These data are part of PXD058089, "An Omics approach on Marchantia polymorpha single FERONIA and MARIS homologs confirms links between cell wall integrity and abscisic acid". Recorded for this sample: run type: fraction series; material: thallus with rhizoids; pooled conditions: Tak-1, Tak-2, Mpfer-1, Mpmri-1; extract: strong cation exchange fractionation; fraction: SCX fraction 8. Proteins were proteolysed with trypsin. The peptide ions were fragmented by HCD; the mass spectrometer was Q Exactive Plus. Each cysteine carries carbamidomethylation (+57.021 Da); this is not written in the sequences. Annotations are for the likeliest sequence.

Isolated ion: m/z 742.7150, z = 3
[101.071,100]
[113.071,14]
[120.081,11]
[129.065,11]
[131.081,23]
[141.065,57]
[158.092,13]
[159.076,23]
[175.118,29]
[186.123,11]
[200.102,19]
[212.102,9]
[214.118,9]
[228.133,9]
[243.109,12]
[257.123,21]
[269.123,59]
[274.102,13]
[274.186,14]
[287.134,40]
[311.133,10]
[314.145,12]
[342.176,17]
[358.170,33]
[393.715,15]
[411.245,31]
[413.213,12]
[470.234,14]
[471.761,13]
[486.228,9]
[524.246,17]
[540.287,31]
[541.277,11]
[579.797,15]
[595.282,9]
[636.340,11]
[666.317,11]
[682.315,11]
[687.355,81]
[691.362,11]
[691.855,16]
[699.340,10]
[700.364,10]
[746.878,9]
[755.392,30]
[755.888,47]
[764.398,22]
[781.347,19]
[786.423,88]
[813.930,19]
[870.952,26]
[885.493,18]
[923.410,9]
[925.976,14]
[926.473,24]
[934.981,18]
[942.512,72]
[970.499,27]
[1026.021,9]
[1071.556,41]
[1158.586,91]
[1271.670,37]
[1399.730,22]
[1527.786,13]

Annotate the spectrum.
* 175.118 = y1+
* 274.186 = y2+
* 411.245 = y3+
* 540.287 = y4+
* 687.355 = y5+
* 786.423 = y6+
* 393.715 = y6++
* 885.493 = y7+
* 942.512 = y8+
* 471.761 = y8++
* 1071.556 = y9+
* 1158.586 = y10+
* 579.797 = y10++
* 1271.670 = y11+
* 636.340 = y11++
* 1399.730 = y12+
* 700.364 = y12++
* 1527.786 = y13+
* 764.398 = y13++
* 813.930 = y14++
* 870.952 = y15++
* 934.981 = y16++
* 970.499 = y17++
* 159.076 = b2+
* 287.134 = b3+
* 358.170 = b4+
* 486.228 = b5+
* 699.340 = b7+
* 158.092 = y1-NH3+
* 691.362 = y12-H2O++
* 691.855 = y12-NH3++
* 755.392 = y13-H2O++
* 755.888 = y13-NH3++
* 925.976 = y16-H2O++
* 926.473 = y16-NH3++
* 1026.021 = y18-NH3++
* 141.065 = b2-H2O+
* 269.123 = b3-H2O+
* 682.315 = b7-NH3+
* 131.081 = a2+
* 186.123 = int. NV-CO
* 200.102 = int. QA
* 214.118 = int. NV
* 228.133 = int. VQ
* 243.109 = int. QN
* 257.123 = int. QQ
* 274.102 = int. SEG
* 314.145 = int. AQN
* 342.176 = int. QNV
* 413.213 = int. AQNV
* 470.234 = int. QNVQ
* 101.071 = Q immonium
* 120.081 = F immonium

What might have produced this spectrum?
1. GTQAQNVQQLSEGVVFEHVR [99%]

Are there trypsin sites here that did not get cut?
There are none.